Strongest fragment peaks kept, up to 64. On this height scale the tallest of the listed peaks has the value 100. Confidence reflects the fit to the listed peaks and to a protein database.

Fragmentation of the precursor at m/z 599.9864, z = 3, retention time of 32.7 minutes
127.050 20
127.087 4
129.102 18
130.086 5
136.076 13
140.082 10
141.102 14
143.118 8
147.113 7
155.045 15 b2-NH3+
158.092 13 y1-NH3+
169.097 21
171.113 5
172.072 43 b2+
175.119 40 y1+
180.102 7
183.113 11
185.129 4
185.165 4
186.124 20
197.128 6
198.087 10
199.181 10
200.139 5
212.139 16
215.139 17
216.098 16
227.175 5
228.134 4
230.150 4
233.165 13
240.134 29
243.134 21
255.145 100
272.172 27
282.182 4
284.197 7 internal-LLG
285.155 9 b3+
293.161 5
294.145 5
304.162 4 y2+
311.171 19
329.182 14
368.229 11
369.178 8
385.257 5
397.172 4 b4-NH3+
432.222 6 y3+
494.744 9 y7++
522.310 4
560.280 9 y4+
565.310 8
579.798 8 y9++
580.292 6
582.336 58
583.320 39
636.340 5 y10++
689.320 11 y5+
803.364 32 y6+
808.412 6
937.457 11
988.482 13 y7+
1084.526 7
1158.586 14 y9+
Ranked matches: {"GNLELLGLK[Carbamidomethyl]NEQQER": "90%"}
Modifications: carbamidomethylation on K9 | Chemical formula: C75H128N24O27 | Calculated monoisotopic mass: 1796.9381 Da | Precursor mass error: -0.4 ppm | Matched intensity: 27% | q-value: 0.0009 | Residues the ladder does not order: G1-N2, E4-L5, G7-L8

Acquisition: Protease: trypsin. How were the ions fragmented? By HCD.